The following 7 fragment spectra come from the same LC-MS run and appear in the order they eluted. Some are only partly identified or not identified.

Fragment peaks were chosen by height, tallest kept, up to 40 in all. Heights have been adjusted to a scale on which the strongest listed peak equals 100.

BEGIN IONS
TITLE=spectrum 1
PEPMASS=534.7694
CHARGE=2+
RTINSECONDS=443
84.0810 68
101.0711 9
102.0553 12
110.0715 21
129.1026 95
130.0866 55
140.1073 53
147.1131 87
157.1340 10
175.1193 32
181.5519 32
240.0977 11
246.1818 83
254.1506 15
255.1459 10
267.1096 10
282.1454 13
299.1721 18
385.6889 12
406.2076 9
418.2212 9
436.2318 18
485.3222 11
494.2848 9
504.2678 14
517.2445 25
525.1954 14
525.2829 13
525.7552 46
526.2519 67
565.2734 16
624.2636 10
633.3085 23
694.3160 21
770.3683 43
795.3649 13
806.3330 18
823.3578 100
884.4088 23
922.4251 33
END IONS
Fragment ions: 147.1131 (y1+ +K); 246.1818 (y2+ +V); 504.2678 (y4+ +EE); 633.3085 (y5+ +E); 770.3683 (y6+ +H); 385.6889 (y6++); 884.4088 (y7+ +N); 299.1721 (b2+ +K[+56.0262]N); 436.2318 (b3+ +H); 565.2734 (b4+ +E); 694.3160 (b5+ +E); 823.3578 (b6+ +E); 922.4251 (b7+ +V); 129.1026 (y1-H2O+); 130.0866 (y1-NH3+); 282.1454 (b2-NH3+); 418.2212 (b3-H2O+); 806.3330 (b6-NH3+); 157.1340 (a1+); 795.3649 (a6+); 526.2519 (parent-NH3++); 267.1096 (int. HE); 525.1954 (int. HEEE); 84.0810 (K-NH3 immonium); 102.0553 (E immonium); 110.0715 (H immonium)
Top candidate: K[+56.0262]NHEEEVK (prob. 70%); or [+56.0262]-KNHEEEVK (prob. 20%)

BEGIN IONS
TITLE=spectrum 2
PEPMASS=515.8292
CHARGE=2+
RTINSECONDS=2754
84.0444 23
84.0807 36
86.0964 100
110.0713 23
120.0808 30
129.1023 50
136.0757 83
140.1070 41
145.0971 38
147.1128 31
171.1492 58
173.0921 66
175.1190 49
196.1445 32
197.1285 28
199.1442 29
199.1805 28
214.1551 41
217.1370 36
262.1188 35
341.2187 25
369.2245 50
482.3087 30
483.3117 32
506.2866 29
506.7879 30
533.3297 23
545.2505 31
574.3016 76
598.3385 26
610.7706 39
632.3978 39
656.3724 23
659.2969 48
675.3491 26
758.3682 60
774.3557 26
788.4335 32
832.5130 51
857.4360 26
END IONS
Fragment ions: 147.1128 (y1+ +K); 533.3297 (y4+ +TTK[+56.0262]); 632.3978 (y5+ +V); 832.5130 (y7+ +TV); 199.1442 (b2+ +VV); 129.1023 (y1-H2O+); 171.1492 (a2+); 84.0807 (K-NH3 immonium)
Top candidate: VVTVVTTK[+56.0262]K (prob. 40%)

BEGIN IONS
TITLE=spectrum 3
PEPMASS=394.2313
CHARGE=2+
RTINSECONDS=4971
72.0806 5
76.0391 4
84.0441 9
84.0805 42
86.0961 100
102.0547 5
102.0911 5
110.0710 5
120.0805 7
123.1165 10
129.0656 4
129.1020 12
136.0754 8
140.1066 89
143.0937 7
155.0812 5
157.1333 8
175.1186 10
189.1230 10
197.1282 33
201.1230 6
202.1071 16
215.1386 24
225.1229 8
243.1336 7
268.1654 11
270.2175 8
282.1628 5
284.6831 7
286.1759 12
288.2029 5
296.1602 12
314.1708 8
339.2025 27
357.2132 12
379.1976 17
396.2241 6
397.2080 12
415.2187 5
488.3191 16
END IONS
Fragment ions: 76.0391 (y1+ +G); 189.1230 (y2+ +L); 243.1336 (b2+ +EL); 314.1708 (b3+ +A); 415.2187 (b4+ +T); 225.1229 (b2-H2O+); 296.1602 (b3-H2O+); 397.2080 (b4-H2O+); 102.0547 (a1+); 215.1386 (a2+); 286.1759 (a3+); 339.2025 (int. ATK[+56.0262]-H2O); 357.2132 (int. ATK[+56.0262]); 84.0441 (E-H2O immonium); 86.0961 (L/I immonium)
Top candidate: ELATK[+56.0262]LG (prob. 75%)

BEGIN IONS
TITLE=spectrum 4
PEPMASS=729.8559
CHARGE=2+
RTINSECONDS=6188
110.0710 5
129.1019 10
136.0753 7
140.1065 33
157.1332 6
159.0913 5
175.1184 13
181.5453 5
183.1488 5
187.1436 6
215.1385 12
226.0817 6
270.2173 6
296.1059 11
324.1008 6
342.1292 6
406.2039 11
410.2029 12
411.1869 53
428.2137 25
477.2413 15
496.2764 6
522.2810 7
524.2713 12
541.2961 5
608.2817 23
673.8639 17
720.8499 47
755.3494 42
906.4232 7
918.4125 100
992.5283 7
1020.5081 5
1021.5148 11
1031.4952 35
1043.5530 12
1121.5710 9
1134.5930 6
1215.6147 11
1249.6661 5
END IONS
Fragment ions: 175.1184 (y1+ +R); 406.2039 (y4+ +GSS); 477.2413 (y5+ +A); 608.2817 (y6+ +M); 755.3494 (y7+ +F); 918.4125 (y8+ +Y); 1031.4952 (y9+ +I); 1215.6147 (y10+ +K[+56.0262]); 428.2137 (b3+ +QDK[+56.0262]); 541.2961 (b4+ +I); 226.0817 (b2-H2O+); 410.2029 (b3-H2O+); 411.1869 (b3-NH3+); 524.2713 (b4-NH3+); 720.8499 (parent-H2O++); 136.0753 (Y immonium)
Top candidate: QDK[+56.0262]IYFMAGSSR (prob. 90%)
Calculated monoisotopic mass: 1457.6973 Da

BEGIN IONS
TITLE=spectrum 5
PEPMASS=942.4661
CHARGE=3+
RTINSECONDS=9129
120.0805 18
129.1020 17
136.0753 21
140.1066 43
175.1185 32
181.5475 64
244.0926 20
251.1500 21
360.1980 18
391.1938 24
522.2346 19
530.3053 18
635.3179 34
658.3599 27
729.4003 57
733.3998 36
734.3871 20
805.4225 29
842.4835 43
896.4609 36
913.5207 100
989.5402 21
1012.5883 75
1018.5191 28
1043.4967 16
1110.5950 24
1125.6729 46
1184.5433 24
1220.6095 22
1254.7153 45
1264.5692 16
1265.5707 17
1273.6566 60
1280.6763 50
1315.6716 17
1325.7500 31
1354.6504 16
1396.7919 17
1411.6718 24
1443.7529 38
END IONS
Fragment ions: 175.1185 (y1+ +R); 391.1938 (y3+ +SE); 522.2346 (y4+ +M); 635.3179 (y5+ +L); 734.3871 (y6+ +V); 805.4225 (y7+ +A); 989.5402 (y8+ +K[+56.0262]); 251.1500 (b2+ +LH); 1264.5692 (b11+); 136.0753 (Y immonium); 1265.5707 (b11+ 13C)
Top candidate: LHYIMGDYAEALSNQQK[+56.0262]AVLMSER with an M+2 precursor (prob. 40%)

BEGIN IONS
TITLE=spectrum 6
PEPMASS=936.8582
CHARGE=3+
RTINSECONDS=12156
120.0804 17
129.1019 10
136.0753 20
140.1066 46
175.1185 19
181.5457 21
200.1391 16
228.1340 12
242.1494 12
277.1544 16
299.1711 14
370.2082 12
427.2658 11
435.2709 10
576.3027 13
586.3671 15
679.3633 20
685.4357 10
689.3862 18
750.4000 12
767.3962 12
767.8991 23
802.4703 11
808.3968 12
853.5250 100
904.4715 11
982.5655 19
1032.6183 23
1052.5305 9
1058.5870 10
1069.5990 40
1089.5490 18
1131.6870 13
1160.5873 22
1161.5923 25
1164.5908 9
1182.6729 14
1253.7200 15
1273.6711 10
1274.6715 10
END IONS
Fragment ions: 175.1185 (y1+ +R); 586.3671 (y4+ +VQK[+56.0262]); 685.4357 (y5+ +V); 853.5250 (y7+ +PA); 427.2658 (y7++); 982.5655 (y8+ +E); 1069.5990 (y9+ +S); 1182.6729 (y10+ +L); 1253.7200 (y11+ +A); 277.1544 (b2+ +IY); 576.3027 (b5+ +VAE); 689.3862 (b6+ +L); 802.4703 (b7+ +I); 1058.5870 (b9+ +QQ); 200.1391 (int. VQ-CO); 228.1340 (int. VQ); 242.1494 (int. IQ); 370.2082 (int. IQQ); 136.0753 (Y immonium)
Top candidate: IYVAELIQQLQQQALSEPAVVQK[+56.0262]R (prob. 90%)
Calculated monoisotopic mass: 2807.5545 Da

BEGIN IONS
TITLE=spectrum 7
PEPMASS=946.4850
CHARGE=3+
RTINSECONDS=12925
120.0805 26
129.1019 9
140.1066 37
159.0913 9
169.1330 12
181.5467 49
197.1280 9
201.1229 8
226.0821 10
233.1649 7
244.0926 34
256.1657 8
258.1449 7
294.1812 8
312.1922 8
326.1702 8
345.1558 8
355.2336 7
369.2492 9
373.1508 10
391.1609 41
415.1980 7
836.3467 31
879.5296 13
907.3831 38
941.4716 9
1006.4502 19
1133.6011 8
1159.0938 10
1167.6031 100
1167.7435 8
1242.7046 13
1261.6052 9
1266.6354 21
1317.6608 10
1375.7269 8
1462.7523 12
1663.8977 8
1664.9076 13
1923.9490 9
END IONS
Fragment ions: 1133.6011 (y9+); 1375.7269 (y11+ +EI); 1923.9490 (y16+); 1167.6031 (y20++); 244.0926 (b2+ +EN); 391.1609 (b3+ +F); 129.1019 (y1-H2O+); 1159.0938 (y20-NH3++); 226.0821 (b2-H2O+); 373.1508 (b3-H2O+); 294.1812 (int. IPT-H2O); 312.1922 (int. IPT); 120.0805 (F immonium)
Top candidate: ENFIPTIVNFSAEEISDAIREK[+56.0262]MK (prob. 30%)

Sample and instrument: Species in the dataset: Escherichia coli and Homo sapiens. Live, formaldehyde-fixed or fixed+permeabilized A549 cells labeled with 1 mM NHS ester for 30 min, Tris-quenched, formaldehyde reversed by boiling, SP3 cleanup, trypsin digest, C18 ZipTip; nanoLC C18 50 cm, Orbitrap Eclipse DDA stepped HCD. Recorded for this sample: strain: A549; material: cells; treatment: 4% formaldehyde fixation; dose: 1 mM labeling reagent; time: 30 min labeling; medium: Ham's F-12K with 10% FBS. The proteins underwent trypsin digestion. Fragmentation was carried out by HCD, with Orbitrap Eclipse as the instrument.